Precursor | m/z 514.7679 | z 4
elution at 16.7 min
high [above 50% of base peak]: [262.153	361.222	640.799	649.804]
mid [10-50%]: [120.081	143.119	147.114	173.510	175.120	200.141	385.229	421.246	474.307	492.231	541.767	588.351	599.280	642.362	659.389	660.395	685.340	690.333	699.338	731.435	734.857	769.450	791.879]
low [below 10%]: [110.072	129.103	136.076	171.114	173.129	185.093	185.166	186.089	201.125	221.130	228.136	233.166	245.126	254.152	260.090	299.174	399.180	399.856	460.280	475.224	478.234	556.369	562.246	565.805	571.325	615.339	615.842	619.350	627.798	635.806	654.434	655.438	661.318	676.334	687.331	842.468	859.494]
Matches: {"FGGHYVQGHVDTVANIVSR": 0.99}
Elemental formula: C91H138N28O27; Monoisotopic mass: 2055.0286 Da; Intensity explained: 70%; Bonds covered: 13 of 18; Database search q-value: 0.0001; From protein: Riboflavin synthase (RIB5, P38145); Protein positions: 100-118; Residues whose order the peaks leave open: F1-H4, Q7-H9
Assignments:
ion	m/z
H immonium	110.072
F immonium	120.081
Y immonium	136.076
internal VA-28	143.119
internal VA	171.114
internal TV-28	173.129
y1	175.120
internal QG	186.089
internal VQ-28	200.141
internal TV	201.125
internal VQ	228.136
y2-17	245.126
y2	262.153
internal ANI	299.174
y3	361.222
b4	399.180
b11^3	399.856
y4	474.307
b9^2	492.231
b10^2	541.767
b5	562.246
y5-17	571.325
y5	588.351
b11^2	599.280
b12-18^2	640.799
y6-17	642.362
b12^2	649.804
y6	659.389
b6	661.318
b13-18^2	690.333
b13^2	699.338
b14^2	734.857
b15^2	791.879

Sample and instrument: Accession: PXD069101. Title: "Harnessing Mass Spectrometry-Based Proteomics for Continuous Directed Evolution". Species sampled: Saccharomyces cerevisiae. Sample details: method: nano C18 LC, Orbitrap Fusion DDA, label-free. Proteolysis was carried out with trypsin. Peptide fragmentation: HCD.